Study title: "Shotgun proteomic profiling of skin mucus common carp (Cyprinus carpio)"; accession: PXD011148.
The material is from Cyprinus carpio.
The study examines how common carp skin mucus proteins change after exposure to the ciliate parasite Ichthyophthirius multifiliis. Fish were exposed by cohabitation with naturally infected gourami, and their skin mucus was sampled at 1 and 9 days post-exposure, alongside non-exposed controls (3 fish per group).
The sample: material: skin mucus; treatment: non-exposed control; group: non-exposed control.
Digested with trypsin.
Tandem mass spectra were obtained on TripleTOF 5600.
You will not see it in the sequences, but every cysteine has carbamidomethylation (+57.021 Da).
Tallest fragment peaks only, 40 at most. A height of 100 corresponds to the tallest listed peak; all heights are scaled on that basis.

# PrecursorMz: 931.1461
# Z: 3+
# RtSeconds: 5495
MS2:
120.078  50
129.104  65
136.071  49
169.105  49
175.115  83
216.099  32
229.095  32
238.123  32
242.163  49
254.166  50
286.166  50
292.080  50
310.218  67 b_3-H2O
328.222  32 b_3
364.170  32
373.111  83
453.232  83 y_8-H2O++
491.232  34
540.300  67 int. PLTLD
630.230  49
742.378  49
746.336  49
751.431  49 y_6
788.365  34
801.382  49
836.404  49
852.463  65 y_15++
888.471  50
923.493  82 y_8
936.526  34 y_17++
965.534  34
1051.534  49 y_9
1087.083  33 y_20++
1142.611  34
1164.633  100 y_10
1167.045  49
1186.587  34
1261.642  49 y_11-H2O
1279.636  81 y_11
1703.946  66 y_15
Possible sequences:
  LTLMCETAPAPLTLDLQGDLESFKK	strong
PTMs: only the fixed ones; Elemental formula: C123H203N29O40S2; Precursor mass error: -0.7 ppm; Explained intensity: 41%